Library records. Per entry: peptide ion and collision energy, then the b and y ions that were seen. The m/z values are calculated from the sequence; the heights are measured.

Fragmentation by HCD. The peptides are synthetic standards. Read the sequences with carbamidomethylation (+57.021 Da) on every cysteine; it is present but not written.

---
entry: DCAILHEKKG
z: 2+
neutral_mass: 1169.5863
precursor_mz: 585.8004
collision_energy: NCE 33
peakList:
- {mz: 347.102, intensity: 999, ann: "b3"}
- {mz: 528.287, intensity: 941, ann: "y9++"}
- {mz: 276.065, intensity: 659, ann: "b2"}
- {mz: 204.134, intensity: 561, ann: "y2"}
- {mz: 598.331, intensity: 513, ann: "y5"}
- {mz: 711.415, intensity: 468, ann: "y6"}
- {mz: 895.536, intensity: 364, ann: "y8"}
- {mz: 332.229, intensity: 328, ann: "y3"}
- {mz: 460.186, intensity: 323, ann: "b4"}
- {mz: 824.499, intensity: 278, ann: "y7"}
- {mz: 548.284, intensity: 245, ann: "b9++"}
- {mz: 461.272, intensity: 207, ann: "y4"}
- {mz: 839.372, intensity: 177, ann: "b7"}
- {mz: 448.272, intensity: 120, ann: "y8++"}
- {mz: 710.329, intensity: 113, ann: "b6"}
- {mz: 967.467, intensity: 103, ann: "b8"}
- {mz: 573.270, intensity: 64, ann: "b5"}
- {mz: 412.753, intensity: 58, ann: "y7++"}
- {mz: 356.211, intensity: 23, ann: "y6++"}

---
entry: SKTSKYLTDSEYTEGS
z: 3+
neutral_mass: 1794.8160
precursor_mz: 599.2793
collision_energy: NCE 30
peakList:
- {mz: 163.071, intensity: 999, ann: "y2"}
- {mz: 106.050, intensity: 787, ann: "y1"}
- {mz: 620.806, intensity: 460, ann: "b11++"}
- {mz: 216.134, intensity: 396, ann: "b2"}
- {mz: 702.338, intensity: 274, ann: "b12++"}
- {mz: 1240.606, intensity: 209, ann: "b11"}
- {mz: 752.862, intensity: 196, ann: "b13++"}
- {mz: 532.309, intensity: 142, ann: "b5"}
- {mz: 817.383, intensity: 136, ann: "b14++"}
- {mz: 695.372, intensity: 118, ann: "b6"}
- {mz: 292.114, intensity: 100, ann: "y3"}
- {mz: 317.182, intensity: 99, ann: "b3"}
- {mz: 808.456, intensity: 84, ann: "b7"}
- {mz: 909.504, intensity: 83, ann: "b8"}
- {mz: 1024.531, intensity: 67, ann: "b9"}
- {mz: 845.894, intensity: 59, ann: "b15++"}
- {mz: 404.214, intensity: 52, ann: "b4"}
- {mz: 1111.563, intensity: 48, ann: "b10"}
- {mz: 393.162, intensity: 47, ann: "y4"}
- {mz: 556.285, intensity: 46, ann: "b10++"}
- {mz: 1403.669, intensity: 45, ann: "b12"}
- {mz: 404.732, intensity: 40, ann: "b7++"}
- {mz: 512.769, intensity: 37, ann: "b9++"}

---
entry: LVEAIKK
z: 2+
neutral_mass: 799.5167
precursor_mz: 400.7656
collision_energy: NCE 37
peakList:
- {mz: 275.208, intensity: 999, ann: "y2"}
- {mz: 588.372, intensity: 699, ann: "y5"}
- {mz: 213.160, intensity: 348, ann: "b2"}
- {mz: 687.440, intensity: 329, ann: "y6"}
- {mz: 459.329, intensity: 274, ann: "y4"}
- {mz: 147.113, intensity: 245, ann: "y1"}
- {mz: 388.292, intensity: 192, ann: "y3"}
- {mz: 342.202, intensity: 72, ann: "b3"}
- {mz: 413.239, intensity: 55, ann: "b4"}

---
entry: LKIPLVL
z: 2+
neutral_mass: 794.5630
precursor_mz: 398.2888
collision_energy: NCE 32
peakList:
- {mz: 132.102, intensity: 999, ann: "y1"}
- {mz: 452.323, intensity: 618, ann: "b4"}
- {mz: 565.407, intensity: 501, ann: "b5"}
- {mz: 231.170, intensity: 431, ann: "y2"}
- {mz: 242.186, intensity: 409, ann: "b2"}
- {mz: 355.270, intensity: 390, ann: "b3"}
- {mz: 441.307, intensity: 274, ann: "y4"}
- {mz: 664.476, intensity: 140, ann: "b6"}
- {mz: 682.486, intensity: 43, ann: "y6"}

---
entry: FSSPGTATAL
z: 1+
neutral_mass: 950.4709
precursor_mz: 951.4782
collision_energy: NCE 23
peakList:
- {mz: 630.346, intensity: 999, ann: "y7"}
- {mz: 820.384, intensity: 275, ann: "b9"}
- {mz: 717.378, intensity: 241, ann: "y8"}
- {mz: 648.299, intensity: 166, ann: "b7"}
- {mz: 577.262, intensity: 132, ann: "b6"}
- {mz: 749.346, intensity: 126, ann: "b8"}

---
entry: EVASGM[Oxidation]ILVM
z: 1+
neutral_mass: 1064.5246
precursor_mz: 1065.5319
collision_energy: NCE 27
peakList:
- {mz: 704.328, intensity: 999, ann: "b7"}
- {mz: 817.412, intensity: 941, ann: "b8"}
- {mz: 591.244, intensity: 646, ann: "b6"}
- {mz: 916.481, intensity: 512, ann: "b9"}
- {mz: 444.209, intensity: 57, ann: "b5"}
- {mz: 837.421, intensity: 56, ann: "y8"}
- {mz: 766.384, intensity: 40, ann: "y7"}
- {mz: 475.295, intensity: 29, ann: "y4"}